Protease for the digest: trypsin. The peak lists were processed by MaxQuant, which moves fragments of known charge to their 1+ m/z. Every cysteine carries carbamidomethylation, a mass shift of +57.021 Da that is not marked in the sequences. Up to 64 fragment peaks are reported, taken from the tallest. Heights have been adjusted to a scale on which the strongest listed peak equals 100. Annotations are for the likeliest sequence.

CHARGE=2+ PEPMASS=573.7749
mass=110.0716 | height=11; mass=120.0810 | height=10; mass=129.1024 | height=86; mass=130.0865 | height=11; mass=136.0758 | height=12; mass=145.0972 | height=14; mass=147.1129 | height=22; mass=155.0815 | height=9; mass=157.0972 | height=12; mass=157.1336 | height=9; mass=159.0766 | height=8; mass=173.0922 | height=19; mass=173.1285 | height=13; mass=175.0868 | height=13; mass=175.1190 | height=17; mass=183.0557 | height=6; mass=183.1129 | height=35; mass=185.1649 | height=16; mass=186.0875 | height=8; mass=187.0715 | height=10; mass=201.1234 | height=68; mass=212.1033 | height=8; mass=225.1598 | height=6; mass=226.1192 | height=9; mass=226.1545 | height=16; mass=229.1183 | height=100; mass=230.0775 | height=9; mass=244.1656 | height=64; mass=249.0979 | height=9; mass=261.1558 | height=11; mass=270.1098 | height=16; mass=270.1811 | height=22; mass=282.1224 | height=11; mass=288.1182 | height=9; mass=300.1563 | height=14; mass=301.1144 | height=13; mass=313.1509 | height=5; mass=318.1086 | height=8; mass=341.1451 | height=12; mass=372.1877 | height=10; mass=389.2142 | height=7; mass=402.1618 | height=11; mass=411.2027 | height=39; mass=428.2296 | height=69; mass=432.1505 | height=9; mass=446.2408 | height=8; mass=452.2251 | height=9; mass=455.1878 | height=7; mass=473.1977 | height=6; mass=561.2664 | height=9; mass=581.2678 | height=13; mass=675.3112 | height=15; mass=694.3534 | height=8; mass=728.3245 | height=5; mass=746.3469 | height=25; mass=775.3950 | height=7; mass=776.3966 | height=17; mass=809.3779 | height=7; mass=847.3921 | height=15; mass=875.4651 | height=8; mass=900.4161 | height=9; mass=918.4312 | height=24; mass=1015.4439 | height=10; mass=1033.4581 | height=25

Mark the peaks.
mz,ion
129.1024,y1-H2O+
130.0865,y1-NH3+
147.1129,y1+
201.1234,a2+
226.1545,y2-H2O+
229.1183,b2+
244.1656,y2+
270.1098,int DAT-H2O
288.1182,int DAT
300.1563,b3+
301.1144,int AND
402.1618,int TAND
428.2296,y3-H2O+
432.1505,int NDW[Oxidation]
446.2408,y3+
561.2664,y4+
675.3112,y5+
746.3469,y6+
847.3921,y7+
900.4161,y8-H2O+
918.4312,y8+
1015.4439,y9-H2O+
1033.4581,y9+

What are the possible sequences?
IDATANDW[Oxidation]PK
Match confidence: 90%